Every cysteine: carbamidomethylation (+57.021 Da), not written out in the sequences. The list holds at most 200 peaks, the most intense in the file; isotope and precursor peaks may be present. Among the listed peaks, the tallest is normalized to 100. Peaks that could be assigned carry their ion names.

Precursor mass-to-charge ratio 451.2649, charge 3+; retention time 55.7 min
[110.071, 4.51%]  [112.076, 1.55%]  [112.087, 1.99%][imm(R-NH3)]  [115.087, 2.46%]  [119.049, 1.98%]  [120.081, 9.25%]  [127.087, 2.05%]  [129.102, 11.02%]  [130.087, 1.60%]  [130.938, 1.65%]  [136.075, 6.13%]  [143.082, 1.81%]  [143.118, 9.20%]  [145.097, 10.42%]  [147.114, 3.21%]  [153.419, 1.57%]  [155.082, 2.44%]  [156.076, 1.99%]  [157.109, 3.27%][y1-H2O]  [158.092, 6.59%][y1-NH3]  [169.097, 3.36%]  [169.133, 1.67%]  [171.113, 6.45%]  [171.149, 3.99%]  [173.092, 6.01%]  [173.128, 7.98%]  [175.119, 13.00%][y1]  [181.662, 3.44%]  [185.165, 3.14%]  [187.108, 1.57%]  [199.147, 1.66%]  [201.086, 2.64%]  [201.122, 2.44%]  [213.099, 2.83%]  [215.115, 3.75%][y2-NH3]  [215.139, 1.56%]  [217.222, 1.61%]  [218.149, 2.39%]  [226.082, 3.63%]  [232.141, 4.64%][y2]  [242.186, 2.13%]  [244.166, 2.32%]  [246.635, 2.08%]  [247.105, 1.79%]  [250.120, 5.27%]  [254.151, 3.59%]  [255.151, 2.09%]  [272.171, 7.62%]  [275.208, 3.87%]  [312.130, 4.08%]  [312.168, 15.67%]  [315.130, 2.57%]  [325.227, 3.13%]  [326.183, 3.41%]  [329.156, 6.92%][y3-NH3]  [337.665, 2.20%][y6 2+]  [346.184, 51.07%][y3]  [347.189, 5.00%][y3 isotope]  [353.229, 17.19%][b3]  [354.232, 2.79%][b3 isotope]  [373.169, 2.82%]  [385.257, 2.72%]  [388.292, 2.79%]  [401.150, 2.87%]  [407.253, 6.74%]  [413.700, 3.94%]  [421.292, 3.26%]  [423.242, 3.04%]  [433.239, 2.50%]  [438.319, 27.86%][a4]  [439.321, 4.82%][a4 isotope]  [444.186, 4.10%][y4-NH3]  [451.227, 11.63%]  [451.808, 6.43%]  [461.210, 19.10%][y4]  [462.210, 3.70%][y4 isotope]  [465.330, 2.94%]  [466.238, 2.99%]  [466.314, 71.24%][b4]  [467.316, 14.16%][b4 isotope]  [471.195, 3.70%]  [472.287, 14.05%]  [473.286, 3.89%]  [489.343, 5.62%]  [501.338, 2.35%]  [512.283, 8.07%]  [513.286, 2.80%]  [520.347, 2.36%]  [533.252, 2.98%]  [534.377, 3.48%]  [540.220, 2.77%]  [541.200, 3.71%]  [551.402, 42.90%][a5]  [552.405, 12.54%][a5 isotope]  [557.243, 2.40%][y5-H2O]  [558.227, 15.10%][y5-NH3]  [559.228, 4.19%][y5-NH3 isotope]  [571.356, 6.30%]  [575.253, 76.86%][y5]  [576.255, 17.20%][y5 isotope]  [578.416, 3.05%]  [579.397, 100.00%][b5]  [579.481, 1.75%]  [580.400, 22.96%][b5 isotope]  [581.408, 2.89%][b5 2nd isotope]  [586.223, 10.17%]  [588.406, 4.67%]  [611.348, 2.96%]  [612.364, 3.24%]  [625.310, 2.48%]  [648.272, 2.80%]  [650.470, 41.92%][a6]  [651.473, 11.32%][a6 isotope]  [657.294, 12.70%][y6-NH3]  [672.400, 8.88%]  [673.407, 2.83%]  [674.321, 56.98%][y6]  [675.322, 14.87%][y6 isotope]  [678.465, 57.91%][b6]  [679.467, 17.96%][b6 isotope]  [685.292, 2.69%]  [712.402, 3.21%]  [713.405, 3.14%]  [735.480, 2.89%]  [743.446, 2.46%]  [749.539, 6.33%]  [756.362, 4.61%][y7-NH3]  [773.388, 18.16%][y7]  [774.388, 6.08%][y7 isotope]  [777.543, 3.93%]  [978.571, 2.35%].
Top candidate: RPVIIVVNDNGR
Est. probability: 99%
PTMs: none
Chemical formula: C58H102N20O17
Calculated mass: 1350.7732 Da
Explained intensity: 68%
Backbone bonds with an ion: 9 of 11
Precursor neutral mass: 1350.773 Da
Probably co-isolated: TAAENEFVTLKK, 3+, precursor 450.91. Ions: y1 147.114, b2 173.092, y2 275.208, b4 373.169, y3 388.292, y4 489.343, y5 588.406, y6 735.480

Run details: This sample is of Mycobacterium tuberculosis H37Rv origin. The proteins had been digested by trypsin. For these measurements the instrument was Orbitrap Eclipse.